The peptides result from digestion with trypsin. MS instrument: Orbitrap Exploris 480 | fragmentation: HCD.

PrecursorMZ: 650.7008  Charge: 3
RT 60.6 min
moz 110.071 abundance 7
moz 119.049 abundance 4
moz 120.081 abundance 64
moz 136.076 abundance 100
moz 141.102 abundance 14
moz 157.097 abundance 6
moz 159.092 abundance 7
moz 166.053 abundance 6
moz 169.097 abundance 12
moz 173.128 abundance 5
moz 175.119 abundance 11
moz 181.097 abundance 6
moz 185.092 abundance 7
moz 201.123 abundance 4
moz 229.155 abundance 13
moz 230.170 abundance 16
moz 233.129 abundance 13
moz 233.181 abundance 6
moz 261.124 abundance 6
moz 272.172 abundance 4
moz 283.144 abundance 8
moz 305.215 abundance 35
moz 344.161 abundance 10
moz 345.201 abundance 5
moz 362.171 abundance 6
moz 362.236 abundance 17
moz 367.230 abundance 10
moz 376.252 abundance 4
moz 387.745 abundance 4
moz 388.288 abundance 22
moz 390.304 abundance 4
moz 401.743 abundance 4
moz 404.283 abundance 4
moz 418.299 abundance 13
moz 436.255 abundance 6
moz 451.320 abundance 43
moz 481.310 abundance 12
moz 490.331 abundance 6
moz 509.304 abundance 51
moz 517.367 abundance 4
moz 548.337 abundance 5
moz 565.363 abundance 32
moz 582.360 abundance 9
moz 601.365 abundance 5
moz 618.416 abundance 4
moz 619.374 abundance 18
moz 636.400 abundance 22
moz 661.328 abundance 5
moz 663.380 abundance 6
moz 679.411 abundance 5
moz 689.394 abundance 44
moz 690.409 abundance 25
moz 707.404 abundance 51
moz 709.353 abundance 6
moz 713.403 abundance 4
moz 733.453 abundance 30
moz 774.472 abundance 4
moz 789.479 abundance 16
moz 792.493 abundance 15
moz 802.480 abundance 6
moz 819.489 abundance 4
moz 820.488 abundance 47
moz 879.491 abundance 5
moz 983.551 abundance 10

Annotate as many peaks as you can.
- y1, 451.32
- y2, 565.36
- y3, 636.40
- y4, 733.45
- y4^2, 367.23
- b1, 362.24
- b2, 509.30
- b4, 707.40
- b5, 820.49
- b6, 983.55
- y2-NH3, 548.34
- y3-NH3, 619.37
- y5-H2O^2, 401.74
- b4-H2O, 689.39
- b5-H2O, 802.48
- a2, 481.31
- a4, 679.41
- a5, 792.49
- int PA-CO, 141.10
- int SP-CO, 157.10
- int PA, 169.10
- int SP, 185.09
- int PTIYFS, 709.35
- immonium F, 120.08
- immonium Y, 136.08
- cleaved tag, 305.22

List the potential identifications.
#1 (+304.21)-GFPTIYFSPANK(+304.21), probability 98%

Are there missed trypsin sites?
None present.

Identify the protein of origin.
Protein disulfide-isomerase A3 (PDIA3, P30101), residues 449 to 460.